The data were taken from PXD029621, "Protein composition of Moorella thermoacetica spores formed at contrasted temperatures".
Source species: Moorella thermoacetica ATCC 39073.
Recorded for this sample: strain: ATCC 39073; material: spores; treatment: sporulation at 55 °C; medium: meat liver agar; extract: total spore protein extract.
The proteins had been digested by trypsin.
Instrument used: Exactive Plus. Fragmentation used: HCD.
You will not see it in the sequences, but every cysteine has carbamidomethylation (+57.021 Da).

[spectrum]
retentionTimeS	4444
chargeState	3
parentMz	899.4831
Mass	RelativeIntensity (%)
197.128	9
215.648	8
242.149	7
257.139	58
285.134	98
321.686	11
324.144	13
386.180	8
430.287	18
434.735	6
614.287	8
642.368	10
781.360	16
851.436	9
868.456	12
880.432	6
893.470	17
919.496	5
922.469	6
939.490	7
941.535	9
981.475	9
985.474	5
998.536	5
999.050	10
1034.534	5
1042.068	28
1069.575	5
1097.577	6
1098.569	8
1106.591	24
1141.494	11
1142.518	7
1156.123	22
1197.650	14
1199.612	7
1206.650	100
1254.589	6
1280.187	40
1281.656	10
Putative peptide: HFTVESNGLLTFAAGVLAPEPDVRR, probability 90%
Mass error: +7.1 ppm | Share of listed intensity explained: 82% | Cleavages seen: 14 of 24 | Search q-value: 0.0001 | Precursor neutral mass: 2695.427 Da
Annotation:
y_3(2+): 215.648
a_2: 257.139
b_2: 285.134
y_5(2+): 321.686
b_3: 386.180
y_3: 430.287
y_7(2+): 434.735
b_5: 614.287
y_5: 642.368
y_7-NH3: 851.436
y_7: 868.456
precursor-H2O(3+): 893.470
y_8-NH3: 922.469
y_8: 939.490
y_18(2+): 941.535
b_9: 985.474
y_19(2+): 998.536
y_20(2+): 1042.068
y_21-H2O(2+): 1097.577
b_10: 1098.569
y_21(2+): 1106.591
y_22(2+): 1156.123
y_23-H2O(2+): 1197.650
b_11: 1199.612
y_23(2+): 1206.650
y_24(2+): 1280.187